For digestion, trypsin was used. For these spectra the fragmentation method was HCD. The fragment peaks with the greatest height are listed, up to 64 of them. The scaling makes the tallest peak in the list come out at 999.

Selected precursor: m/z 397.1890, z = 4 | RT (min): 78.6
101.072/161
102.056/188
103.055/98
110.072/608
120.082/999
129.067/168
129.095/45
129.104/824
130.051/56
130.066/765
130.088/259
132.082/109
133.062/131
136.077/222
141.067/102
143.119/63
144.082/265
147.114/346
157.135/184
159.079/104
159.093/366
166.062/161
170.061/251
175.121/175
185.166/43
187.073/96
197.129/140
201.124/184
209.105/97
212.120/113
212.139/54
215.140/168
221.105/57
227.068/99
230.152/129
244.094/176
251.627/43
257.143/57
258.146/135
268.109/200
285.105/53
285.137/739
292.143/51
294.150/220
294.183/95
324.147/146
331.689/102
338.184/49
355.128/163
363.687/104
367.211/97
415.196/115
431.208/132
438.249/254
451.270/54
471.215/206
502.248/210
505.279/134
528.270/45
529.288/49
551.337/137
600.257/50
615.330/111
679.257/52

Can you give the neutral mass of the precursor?
From (m/z − 1.00728) × 4 we get 1584.727 Da.

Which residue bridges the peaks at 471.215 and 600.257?
Gap: 129.042 | Match: glutamate (E) | Residue mass: 129.043

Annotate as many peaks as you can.
- y1 +K, 147.114
- y2 +M(+15.99), 294.150
- y3 +H, 431.208
- y4 +A, 502.248
- y4²⁺, 251.627
- y5 +I, 615.330
- b2 +FH, 285.137
- b3 +W, 471.215
- b4 +E, 600.257
- y1-H2O, 129.104
- y1-NH3, 130.088
- y2-CH4SO, 230.152
- y3-CH4SO, 367.211
- y4-CH4SO, 438.249
- y5-CH4SO, 551.337
- y6-NH3²⁺, 363.687
- a2, 257.143
- Imm-Q, 101.072
- Imm-E, 102.056
- Imm-H, 110.072
- Imm-F, 120.082
- Imm-W, 159.093

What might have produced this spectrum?
1. FHWEQDQIAHM(+15.99)K (99%)

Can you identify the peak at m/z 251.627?
m/z 251.627 is y4²⁺: the last 4 residues (AHMK), charge 2+.